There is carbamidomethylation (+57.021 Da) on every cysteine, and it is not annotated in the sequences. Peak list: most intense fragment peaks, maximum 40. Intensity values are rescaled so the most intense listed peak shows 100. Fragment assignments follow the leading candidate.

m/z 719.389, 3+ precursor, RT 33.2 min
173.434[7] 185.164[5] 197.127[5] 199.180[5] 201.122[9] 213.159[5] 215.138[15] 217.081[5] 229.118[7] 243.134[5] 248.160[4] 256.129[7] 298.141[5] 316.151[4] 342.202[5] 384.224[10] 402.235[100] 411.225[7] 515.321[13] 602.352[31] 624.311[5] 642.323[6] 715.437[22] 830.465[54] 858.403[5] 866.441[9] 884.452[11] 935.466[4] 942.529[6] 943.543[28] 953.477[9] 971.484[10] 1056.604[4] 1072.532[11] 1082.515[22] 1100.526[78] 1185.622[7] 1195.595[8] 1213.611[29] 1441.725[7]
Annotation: 248.160 [y(2) +TK] | 402.235 [y(4) +PG] | 515.321 [y(5) +L] | 602.352 [y(6) +S] | 715.437 [y(7) +I] | 830.465 [y(8) +D] | 943.543 [y(9) +I] | 243.134 [b(2) +EL] | 642.323 [b(5) +NER] | 884.452 [b(7) +LE] | 971.484 [b(8) +S] | 1100.526 [b(9) +E] | 1213.611 [b(10) +I] | 1441.725 [b(12) +ID] | 384.224 [y(4)-H2O] | 624.311 [b(5)-H2O] | 866.441 [b(7)-H2O] | 953.477 [b(8)-H2O] | 1082.515 [b(9)-H2O] | 1195.595 [b(10)-H2O] | 215.138 [a(2)] | 1072.532 [a(9)] | 1185.622 [a(10)] | 201.122 [internal-IS] | 217.081 [internal-ES] | 229.118 [internal-ID] | 256.129 [internal-PGT] | 298.141 [internal-DIS-H2O] | 316.151 [internal-DIS] | 342.202 [internal-IID]
Best hit: ELNERLESEIIDISLPGTK
Posterior probability: 99%
Modified residues: none | Chemical formula: C93H158N24O34 | Share of listed intensity explained: 91% | Bond coverage: 12 of 18 | Species: Fusobacterium nucleatum

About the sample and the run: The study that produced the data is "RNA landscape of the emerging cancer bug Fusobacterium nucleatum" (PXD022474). The sample under study is from Fusobacterium nucleatum subsp. nucleatum ATCC 23726. Sample details: strain: ATCC 23726. Digested with trypsin. Instrument = Orbitrap Fusion; fragmentation = HCD.